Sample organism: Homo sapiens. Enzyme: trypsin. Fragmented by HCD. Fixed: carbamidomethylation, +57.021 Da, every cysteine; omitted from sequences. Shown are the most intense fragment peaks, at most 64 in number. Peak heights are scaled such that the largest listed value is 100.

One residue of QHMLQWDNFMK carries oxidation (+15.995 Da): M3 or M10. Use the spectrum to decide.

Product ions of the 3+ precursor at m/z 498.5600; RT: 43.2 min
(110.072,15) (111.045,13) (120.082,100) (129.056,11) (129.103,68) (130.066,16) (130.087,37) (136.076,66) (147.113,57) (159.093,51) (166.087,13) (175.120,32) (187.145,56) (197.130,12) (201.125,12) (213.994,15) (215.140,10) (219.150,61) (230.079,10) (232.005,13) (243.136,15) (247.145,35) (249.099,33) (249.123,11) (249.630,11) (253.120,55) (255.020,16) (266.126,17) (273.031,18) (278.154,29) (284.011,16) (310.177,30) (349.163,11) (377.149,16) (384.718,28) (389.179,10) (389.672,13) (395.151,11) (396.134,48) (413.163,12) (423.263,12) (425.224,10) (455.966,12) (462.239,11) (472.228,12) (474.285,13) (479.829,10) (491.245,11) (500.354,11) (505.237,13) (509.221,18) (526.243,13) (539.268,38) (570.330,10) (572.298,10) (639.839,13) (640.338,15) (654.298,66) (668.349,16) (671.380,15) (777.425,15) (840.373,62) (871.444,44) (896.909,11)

So it is M3: QHM(+15.99)LQWDNFMK. A modification at M3 accounts for y4 at 539.268, b5 at 654.298 and b6 at 840.373, whereas one at M10 does not.

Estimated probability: 90%
Explained peaks: 110.072 -> imm. H, 120.082 -> imm. F, 129.103 -> y1-H2O, 130.087 -> y1-NH3, 147.113 -> y1, 159.093 -> imm. W, 249.099 -> b2-NH3, 266.126 -> b2, 278.154 -> y2, 349.163 -> b3-CH4SO, 377.149 -> internal DNF, 395.151 -> b3-H2O, 396.134 -> b3-NH3, 413.163 -> b3, 425.224 -> y3, 509.221 -> b4-NH3, 526.243 -> b4, 539.268 -> y4, 654.298 -> b5, 840.373 -> b6